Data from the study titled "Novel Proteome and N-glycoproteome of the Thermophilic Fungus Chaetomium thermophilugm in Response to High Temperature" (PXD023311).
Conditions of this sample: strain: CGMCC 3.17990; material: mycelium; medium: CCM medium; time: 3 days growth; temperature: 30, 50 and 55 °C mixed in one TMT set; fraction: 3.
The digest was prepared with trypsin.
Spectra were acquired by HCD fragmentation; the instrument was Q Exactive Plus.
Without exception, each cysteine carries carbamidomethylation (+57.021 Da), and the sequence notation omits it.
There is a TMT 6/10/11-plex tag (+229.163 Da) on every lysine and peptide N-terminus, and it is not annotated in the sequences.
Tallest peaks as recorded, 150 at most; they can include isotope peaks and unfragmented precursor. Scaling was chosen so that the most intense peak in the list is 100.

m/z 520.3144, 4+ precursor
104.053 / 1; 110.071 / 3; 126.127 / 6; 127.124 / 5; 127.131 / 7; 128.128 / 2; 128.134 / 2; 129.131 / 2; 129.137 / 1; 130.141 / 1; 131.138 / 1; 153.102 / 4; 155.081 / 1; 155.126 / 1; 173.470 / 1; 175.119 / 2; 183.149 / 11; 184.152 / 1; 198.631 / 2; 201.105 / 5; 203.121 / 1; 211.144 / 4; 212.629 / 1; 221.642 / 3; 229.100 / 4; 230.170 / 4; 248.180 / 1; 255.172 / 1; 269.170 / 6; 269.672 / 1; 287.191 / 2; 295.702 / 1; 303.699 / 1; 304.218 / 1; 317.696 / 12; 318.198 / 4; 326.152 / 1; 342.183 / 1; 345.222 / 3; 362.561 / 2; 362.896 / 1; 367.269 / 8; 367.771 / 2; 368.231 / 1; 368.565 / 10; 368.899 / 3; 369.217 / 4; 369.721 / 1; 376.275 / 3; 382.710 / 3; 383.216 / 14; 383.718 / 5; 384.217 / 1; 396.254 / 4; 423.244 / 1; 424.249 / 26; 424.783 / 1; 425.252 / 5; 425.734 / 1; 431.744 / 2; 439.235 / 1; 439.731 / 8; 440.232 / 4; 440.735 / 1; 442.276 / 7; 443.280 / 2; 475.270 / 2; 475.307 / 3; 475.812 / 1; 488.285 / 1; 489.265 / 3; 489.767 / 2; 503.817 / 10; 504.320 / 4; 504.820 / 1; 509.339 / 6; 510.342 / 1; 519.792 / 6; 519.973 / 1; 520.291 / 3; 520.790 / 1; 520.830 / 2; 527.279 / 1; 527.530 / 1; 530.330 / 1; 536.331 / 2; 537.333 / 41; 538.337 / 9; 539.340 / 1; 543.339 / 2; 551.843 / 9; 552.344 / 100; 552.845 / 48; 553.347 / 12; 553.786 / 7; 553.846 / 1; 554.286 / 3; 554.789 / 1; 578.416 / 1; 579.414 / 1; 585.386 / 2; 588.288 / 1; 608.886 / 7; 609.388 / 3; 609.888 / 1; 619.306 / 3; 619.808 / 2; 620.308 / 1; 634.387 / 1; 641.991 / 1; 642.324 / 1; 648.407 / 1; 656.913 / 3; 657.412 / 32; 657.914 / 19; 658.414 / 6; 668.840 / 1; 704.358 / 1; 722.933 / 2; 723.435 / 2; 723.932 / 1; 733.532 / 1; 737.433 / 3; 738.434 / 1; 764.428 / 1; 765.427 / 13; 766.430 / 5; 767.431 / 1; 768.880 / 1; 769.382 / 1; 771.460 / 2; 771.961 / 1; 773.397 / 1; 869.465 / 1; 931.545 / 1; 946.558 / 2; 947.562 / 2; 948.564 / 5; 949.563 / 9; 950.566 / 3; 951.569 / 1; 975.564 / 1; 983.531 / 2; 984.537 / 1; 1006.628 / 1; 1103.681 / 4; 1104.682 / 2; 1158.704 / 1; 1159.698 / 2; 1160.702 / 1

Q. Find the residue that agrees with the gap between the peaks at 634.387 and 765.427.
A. It works out to 131.040, which fits methionine (M) (residue mass 131.040).

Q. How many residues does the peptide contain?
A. Residues: 13.

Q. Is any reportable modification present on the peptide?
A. The answer is no.

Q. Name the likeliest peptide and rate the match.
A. {"GHIPMPLPGTDKK": 0.99}

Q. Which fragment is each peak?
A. 104.05 -> M immonium, 110.07 -> H immonium, 126.13 -> reporter ion, 127.12 -> reporter ion, 127.13 -> reporter ion, 128.13 -> reporter ion, 128.13 -> reporter ion, 129.13 -> reporter ion, 129.14 -> reporter ion, 130.14 -> reporter ion, 131.14 -> reporter ion, 155.08 -> internal-PG, 183.15 -> internal-IP-28, 184.15 -> internal-IP-28 isotope, 201.11 -> internal-PM-28, 211.14 -> internal-IP, 212.63 -> b2(2+), 229.10 -> internal-PM, 230.17 -> intact tag, 269.17 -> b3(2+), 269.67 -> b3(2+) isotope, 287.19 -> b1, 317.70 -> b4(2+), 318.20 -> b4(2+) isotope, 326.15 -> internal-PMP, 342.18 -> internal-IPM, 367.27 -> y2(2+), 367.77 -> y2(2+) isotope, 368.57 -> y6(3+), 368.90 -> y6(3+) isotope, 376.28 -> y1, 383.22 -> b5(2+), 383.72 -> b5(2+) isotope, 384.22 -> b5(2+) 2nd isotope, 396.25 -> a2, 424.25 -> b2, 424.78 -> y3(2+), 425.25 -> b2 isotope, 431.74 -> b6(2+), 439.24 -> internal-IPMP, 475.31 -> y4(2+), 475.81 -> y4(2+) isotope, 488.29 -> b7(2+), 503.82 -> y5(2+), 504.32 -> y5(2+) isotope, 504.82 -> y5(2+) 2nd isotope, 509.34 -> a3, 510.34 -> a3 isotope, 537.33 -> b3, 538.34 -> b3 isotope, 539.34 -> b3 2nd isotope, 543.34 -> y6-18(2+), 552.34 -> y6(2+), 552.85 -> y6(2+) isotope, 553.35 -> y6(2+) 2nd isotope, 553.85 -> y6(2+) 3rd isotope, 608.89 -> y7(2+), 609.39 -> y7(2+) isotope, 609.89 -> y7(2+) 2nd isotope, 634.39 -> b4, 648.41 -> y8-18(2+), 657.41 -> y8(2+), 657.91 -> y8(2+) isotope, 658.41 -> y8(2+) 2nd isotope, 722.93 -> y9(2+), 723.44 -> y9(2+) isotope, 723.93 -> y9(2+) 2nd isotope, 733.53 -> y2, 737.43 -> a5, 738.43 -> a5 isotope, 765.43 -> b5, 766.43 -> b5 isotope, 767.43 -> b5 2nd isotope, 771.46 -> y10(2+), 771.96 -> y10(2+) isotope, 947.56 -> a7, 975.56 -> b7, 1006.63 -> y5, 1103.68 -> y6, 1104.68 -> y6 isotope

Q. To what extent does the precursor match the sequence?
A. Taking 520.3154 as the calculated m/z, the error equals -2.0 ppm.